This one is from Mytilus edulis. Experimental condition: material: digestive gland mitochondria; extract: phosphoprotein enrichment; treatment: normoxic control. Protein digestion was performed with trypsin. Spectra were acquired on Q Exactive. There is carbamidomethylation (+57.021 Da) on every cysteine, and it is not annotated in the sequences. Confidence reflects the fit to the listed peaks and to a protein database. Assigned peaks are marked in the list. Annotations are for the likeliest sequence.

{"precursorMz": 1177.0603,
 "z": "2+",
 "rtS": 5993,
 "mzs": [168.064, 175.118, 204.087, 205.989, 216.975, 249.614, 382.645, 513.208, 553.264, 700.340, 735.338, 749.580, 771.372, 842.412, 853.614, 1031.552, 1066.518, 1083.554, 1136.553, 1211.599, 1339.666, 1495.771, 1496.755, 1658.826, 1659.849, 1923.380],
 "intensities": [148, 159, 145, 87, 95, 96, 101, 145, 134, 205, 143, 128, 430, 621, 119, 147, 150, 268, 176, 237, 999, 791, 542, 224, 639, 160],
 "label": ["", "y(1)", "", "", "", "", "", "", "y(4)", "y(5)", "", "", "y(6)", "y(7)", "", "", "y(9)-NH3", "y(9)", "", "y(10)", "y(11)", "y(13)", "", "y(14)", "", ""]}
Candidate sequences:
  QFANSM(+15.99)YGVQQQLAAFNTYR (prob. 99%)
Explained intensity: 59%
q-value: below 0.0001
Protein: Spectrin beta chain (MEDL_33066, A0A8S3SNE2)
Position in protein: 277-296
Observed mass: 2352.106 Da